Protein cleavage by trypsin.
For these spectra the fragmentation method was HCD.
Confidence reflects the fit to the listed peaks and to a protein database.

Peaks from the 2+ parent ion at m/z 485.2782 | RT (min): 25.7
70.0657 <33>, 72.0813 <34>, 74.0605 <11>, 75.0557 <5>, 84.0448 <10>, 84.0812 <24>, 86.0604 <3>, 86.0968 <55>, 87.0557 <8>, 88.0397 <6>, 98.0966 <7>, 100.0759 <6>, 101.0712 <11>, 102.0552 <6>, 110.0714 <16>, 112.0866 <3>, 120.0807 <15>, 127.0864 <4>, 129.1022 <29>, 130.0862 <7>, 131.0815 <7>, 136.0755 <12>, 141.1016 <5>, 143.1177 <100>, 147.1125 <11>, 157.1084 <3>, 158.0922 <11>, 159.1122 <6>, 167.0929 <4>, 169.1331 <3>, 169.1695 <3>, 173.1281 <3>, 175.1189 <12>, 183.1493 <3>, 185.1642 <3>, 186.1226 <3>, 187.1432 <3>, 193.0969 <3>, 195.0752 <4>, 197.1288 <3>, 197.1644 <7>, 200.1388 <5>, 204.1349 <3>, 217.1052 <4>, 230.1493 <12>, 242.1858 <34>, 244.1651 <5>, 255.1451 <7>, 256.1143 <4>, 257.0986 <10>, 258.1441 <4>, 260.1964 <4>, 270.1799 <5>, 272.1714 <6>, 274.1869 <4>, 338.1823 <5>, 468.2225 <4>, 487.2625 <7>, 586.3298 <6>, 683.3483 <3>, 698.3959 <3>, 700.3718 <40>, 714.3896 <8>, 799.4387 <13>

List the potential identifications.
[+57.0215]-LVSVGGQPR, probability 0.85

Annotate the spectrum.
143.1177,a1+
86.0968,Imm-L/I
700.3718,y7+
242.1858,a2+
72.0813,Imm-V
70.0657,Imm-P
799.4387,y8+
175.1189,y1+
158.0922,y1-NH3+
101.0712,Imm-Q
84.0448,Imm-Q-NH3
255.1451,y2-NH3+
272.1714,y2+
270.1799,b2+
112.0866,Imm-R-NH3
683.3483,y7-NH3+
157.1084,y1-H2O+

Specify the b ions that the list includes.
b2.

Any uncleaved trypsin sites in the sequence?
Count: 0.